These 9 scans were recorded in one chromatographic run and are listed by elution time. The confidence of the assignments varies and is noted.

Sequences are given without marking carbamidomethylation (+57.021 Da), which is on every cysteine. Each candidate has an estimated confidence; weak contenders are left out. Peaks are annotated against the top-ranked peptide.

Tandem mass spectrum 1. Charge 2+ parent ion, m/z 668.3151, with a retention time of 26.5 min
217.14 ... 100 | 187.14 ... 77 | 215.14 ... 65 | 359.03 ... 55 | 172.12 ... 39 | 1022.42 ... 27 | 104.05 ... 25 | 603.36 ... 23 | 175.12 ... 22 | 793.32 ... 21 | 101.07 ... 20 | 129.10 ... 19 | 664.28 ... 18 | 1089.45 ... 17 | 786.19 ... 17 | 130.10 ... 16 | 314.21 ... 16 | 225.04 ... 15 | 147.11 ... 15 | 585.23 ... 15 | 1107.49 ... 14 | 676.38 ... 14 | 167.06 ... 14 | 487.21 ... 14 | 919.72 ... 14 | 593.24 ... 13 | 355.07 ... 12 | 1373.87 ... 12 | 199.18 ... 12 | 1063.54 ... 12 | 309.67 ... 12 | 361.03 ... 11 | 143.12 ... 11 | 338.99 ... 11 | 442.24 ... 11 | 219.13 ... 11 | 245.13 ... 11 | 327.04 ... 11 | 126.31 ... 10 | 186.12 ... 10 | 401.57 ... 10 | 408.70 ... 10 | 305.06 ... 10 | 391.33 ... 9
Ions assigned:
147.11 y1 +K
593.24 y5
664.28 y6 +A
793.32 y7 +E
1022.42 y9 +TQ
215.14 b2 +TL
314.21 b3 +V
129.10 y1-H2O
187.14 a2
101.07 imm. Q
Top hit: TLVTQEADEDSK
Estimated confidence: 99%
Bonds covered: 6 of 11
Observed mass: 1334.616 Da

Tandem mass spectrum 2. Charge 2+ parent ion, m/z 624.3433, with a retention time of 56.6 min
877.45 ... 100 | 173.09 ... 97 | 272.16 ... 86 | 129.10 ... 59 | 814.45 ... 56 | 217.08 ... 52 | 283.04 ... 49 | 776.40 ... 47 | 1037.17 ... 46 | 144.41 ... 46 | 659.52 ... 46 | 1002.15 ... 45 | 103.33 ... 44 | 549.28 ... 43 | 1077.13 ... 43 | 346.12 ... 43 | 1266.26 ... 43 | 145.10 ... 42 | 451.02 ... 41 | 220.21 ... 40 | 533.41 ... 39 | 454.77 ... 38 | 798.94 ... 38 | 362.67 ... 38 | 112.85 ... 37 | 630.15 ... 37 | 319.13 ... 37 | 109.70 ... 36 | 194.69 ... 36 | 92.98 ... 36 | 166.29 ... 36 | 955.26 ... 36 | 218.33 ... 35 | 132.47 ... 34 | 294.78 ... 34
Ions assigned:
549.28 y5
776.40 y8 +GAV
877.45 y9 +T
173.09 b2 +TA
272.16 b3 +V
145.10 a2
Top hit: TAVVTGAVM[Oxidation]GIGR
Estimated confidence: 90%
Bonds covered: 5 of 12
Observed mass: 1246.672 Da

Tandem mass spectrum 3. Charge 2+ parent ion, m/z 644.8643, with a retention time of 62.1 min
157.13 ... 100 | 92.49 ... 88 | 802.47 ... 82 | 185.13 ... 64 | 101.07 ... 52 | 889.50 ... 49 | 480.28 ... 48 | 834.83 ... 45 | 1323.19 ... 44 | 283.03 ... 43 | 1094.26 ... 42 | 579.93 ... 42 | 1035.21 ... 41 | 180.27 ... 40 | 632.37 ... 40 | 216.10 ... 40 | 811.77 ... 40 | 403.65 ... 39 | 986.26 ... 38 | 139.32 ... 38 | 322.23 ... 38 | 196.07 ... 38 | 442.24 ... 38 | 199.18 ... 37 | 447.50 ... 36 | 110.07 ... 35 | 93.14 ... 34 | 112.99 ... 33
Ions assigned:
632.37 y6
802.47 y8 +GL
889.50 y9 +S
185.13 b2 +AI
157.13 a2
101.07 imm. Q
Top hit: AISQSGLTSVGIR
Estimated confidence: 90%
Bonds covered: 4 of 12
Observed mass: 1287.714 Da

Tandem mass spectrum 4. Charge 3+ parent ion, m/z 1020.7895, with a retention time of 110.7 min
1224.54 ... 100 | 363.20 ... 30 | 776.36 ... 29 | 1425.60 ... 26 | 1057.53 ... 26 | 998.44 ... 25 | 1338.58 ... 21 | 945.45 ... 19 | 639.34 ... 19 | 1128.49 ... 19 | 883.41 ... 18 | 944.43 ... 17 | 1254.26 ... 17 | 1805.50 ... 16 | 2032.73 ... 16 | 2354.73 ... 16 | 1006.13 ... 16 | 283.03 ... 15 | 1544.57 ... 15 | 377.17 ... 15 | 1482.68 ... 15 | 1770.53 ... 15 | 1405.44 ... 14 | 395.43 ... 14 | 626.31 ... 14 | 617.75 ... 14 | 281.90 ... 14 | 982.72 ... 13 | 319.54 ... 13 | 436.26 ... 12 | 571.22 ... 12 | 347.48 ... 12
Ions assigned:
363.20 y3 +STR
639.34 y5 +LY
883.41 y7 +ED
998.44 y8 +D
1224.54 y10 +PE
1338.58 y11 +N
1425.60 y12 +S
776.36 b8
944.43 b10 +PA
1057.53 b11 +L
Top hit: GGSSFKPDPALMDFGQSNPEDEDLYSTR
Estimated confidence: 90%
Bonds covered: 10 of 27
Observed mass: 3059.347 Da

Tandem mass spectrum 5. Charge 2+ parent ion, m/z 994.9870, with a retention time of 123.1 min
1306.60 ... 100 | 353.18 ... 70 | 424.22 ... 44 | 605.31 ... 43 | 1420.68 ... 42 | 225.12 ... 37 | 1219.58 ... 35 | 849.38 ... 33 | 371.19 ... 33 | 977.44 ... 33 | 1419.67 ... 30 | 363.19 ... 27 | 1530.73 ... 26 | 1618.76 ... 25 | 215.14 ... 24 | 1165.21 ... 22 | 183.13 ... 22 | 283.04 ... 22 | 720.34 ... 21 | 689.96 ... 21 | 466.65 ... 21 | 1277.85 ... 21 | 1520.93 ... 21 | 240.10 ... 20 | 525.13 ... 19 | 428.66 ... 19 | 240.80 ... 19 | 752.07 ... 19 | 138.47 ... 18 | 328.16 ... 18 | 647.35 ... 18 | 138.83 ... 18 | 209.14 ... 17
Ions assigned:
363.19 y3 +SEK
605.31 y5 +LE
720.34 y6 +D
849.38 y7 +E
977.44 y8 +Q
1219.58 y10 +EL
1306.60 y11 +S
1419.67 y12 +L
1618.76 y14 +AQ
371.19 b3 +ELQ
1530.73 y13-NH3
225.12 b2-H2O
353.18 b3-H2O
424.22 b4-H2O
215.14 a2
328.16 int(QAQ)
1420.68 y12 13C
Top hit: ELQAQLSELQEDLESEK
Estimated confidence: 99%
Bonds covered: 9 of 16
Observed mass: 1987.959 Da

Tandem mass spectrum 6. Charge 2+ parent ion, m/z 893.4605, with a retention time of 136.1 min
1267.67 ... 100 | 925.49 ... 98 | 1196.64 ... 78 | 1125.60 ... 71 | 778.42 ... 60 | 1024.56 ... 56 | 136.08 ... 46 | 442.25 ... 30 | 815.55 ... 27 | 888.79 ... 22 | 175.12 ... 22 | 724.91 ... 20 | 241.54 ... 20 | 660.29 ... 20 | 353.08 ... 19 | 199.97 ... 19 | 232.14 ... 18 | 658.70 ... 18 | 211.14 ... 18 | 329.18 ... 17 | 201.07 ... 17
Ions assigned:
175.12 y1 +R
232.14 y2 +G
778.42 y8
925.49 y9 +F
1024.56 y10 +V
1125.60 y11 +T
1196.64 y12 +A
1267.67 y13 +A
329.18 int(SGIA)
Top hit: SSSSGIAATVFGATGFLGR
Estimated confidence: 90%
Bonds covered: 8 of 18
Observed mass: 1784.906 Da

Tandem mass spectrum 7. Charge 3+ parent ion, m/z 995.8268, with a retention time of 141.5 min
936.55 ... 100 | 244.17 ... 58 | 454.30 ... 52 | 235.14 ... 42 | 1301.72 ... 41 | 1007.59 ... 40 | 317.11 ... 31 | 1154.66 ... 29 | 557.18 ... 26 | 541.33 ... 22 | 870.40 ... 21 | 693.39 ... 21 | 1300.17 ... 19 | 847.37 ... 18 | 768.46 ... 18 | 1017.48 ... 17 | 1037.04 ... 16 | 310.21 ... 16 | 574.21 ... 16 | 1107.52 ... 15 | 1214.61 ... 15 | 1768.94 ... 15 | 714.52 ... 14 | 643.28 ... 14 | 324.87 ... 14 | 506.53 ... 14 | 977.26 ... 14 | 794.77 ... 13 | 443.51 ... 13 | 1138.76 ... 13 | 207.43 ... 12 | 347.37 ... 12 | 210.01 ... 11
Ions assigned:
244.17 y2 +PK
454.30 y4 +PL
541.33 y5 +S
768.46 y7 +NL
936.55 y9 +PA
1007.59 y10 +A
1154.66 y11 +F
1301.72 y12 +F
317.11 b3 +DSN
574.21 b6 +AGE
557.18 b6-NH3
Top hit: DSNAGELQVSDGHFVQFFAPANLSPLPK
Estimated confidence: 90%
Bonds covered: 10 of 27
Observed mass: 2984.459 Da

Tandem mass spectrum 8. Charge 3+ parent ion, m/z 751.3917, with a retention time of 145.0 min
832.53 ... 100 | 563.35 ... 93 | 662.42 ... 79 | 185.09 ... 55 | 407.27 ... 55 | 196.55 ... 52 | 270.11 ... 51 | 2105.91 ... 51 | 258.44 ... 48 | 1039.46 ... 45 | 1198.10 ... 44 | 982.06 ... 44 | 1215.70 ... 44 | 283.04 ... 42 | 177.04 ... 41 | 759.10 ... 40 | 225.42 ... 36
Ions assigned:
407.27 y3 +FLK
563.35 y5 +GV
662.42 y6 +V
832.53 y8 +AV
270.11 int(PDG)
Top hit: YPSFGEAASQPDGLAVVGVFLK
Estimated confidence: 60%
Next best: anything else (40%)
Observed mass: 2251.153 Da

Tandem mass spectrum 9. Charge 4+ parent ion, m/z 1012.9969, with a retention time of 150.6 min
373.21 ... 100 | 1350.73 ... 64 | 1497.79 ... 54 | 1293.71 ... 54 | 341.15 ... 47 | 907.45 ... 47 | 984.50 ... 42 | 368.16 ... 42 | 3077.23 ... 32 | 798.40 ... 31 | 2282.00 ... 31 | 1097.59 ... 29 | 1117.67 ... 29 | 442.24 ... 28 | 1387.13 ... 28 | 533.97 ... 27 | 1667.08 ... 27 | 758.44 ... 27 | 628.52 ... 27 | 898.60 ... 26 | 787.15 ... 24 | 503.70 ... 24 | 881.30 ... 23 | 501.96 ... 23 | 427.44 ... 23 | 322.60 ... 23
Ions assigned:
373.21 y3 +PEK
798.40 y6 +YVY
984.50 y8 +SV
1097.59 y9 +L
1293.71 y11 +PV
1350.73 y12 +G
1497.79 y13 +F
368.16 b3 +GYF
907.45 b8
341.15 int(DPQ)
Top hit: GYFVEPTIVETSDPQDAIMSEEIFGPVLSVYVYPEK
Estimated confidence: 90%
Bonds covered: 9 of 35
Observed mass: 4047.958 Da

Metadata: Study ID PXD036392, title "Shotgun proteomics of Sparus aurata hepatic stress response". Source organism: Sparus aurata. The proteins had been digested by trypsin. MS instrument: Q Exactive.